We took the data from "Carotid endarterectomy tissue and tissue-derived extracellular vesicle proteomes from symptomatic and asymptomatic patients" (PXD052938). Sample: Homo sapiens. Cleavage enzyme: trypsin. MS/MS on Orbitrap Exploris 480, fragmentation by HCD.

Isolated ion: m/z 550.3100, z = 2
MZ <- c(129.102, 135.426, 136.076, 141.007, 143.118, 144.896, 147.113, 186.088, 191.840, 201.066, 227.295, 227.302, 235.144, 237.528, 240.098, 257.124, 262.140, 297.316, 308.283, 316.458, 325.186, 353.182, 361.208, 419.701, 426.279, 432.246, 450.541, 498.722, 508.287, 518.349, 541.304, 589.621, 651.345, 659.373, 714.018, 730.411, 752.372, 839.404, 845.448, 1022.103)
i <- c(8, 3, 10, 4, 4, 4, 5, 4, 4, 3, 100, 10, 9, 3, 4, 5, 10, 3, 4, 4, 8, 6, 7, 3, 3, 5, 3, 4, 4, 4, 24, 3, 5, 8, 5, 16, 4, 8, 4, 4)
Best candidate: QGALANIAVDK
Probability correct: 99%
Theoretical neutral mass: 1098.6033 Da
Residues whose order the peaks leave open: Q1-G2, N6-I7
Peak labels: 541.304 parent-18(2+), 730.411 y7, 262.140 y2, 129.102 y1-18, 659.373 y6, 361.208 y3, 353.182 b4-17, 147.113 y1, 257.124 b3, 432.246 y4, 651.345 b7-17, 186.088 b2, 240.098 b3-17